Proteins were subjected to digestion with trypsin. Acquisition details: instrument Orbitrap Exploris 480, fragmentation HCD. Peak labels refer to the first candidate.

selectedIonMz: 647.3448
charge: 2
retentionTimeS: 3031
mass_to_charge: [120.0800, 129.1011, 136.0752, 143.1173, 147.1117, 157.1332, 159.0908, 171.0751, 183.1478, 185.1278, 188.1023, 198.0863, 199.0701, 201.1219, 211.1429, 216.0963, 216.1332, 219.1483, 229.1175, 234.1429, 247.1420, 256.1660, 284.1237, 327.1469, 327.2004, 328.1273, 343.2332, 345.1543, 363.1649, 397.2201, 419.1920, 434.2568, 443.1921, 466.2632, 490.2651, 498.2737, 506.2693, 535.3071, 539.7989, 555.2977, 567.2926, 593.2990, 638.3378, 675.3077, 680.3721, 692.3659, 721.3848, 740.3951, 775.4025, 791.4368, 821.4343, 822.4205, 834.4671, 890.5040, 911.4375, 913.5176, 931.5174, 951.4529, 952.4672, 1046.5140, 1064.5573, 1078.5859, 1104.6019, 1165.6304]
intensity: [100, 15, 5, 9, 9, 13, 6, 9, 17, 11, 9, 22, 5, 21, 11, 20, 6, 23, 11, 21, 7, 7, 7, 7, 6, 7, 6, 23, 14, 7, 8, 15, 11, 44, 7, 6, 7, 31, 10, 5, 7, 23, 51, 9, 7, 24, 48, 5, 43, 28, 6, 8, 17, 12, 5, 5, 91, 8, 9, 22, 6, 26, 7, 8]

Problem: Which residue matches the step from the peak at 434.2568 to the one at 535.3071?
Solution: The two peaks differ by 101.0503; this matches threonine (T), residue mass 101.0477.

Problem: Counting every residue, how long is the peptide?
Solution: The peptide is 11 residues long.

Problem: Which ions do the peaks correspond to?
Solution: Imm-F (120.08), y1-H2O (129.10), y1 (147.11), Imm-W (159.09), int. PL-CO (183.15), a2 (188.10), b2-H2O (198.09), b2-NH3 (199.07), int. SI (201.12), int. PL (211.14), b2 (216.10), y2-H2O (216.13), y2 (234.14), b3-H2O (345.15), b3 (363.16), int. PLW (397.22), y4 (434.26), b4-NH3 (443.19), y8++ (466.26), y5 (535.31), y9++ (539.80), precursor-H2O++ (638.34), y6 (721.38), y7 (834.47), y8-H2O (913.52), y8 (931.52), y9 (1078.59), y10 (1165.63)

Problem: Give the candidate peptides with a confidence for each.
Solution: QSFPLWTSISK
Est. probability: 99%

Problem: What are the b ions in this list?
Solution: b2 and b3.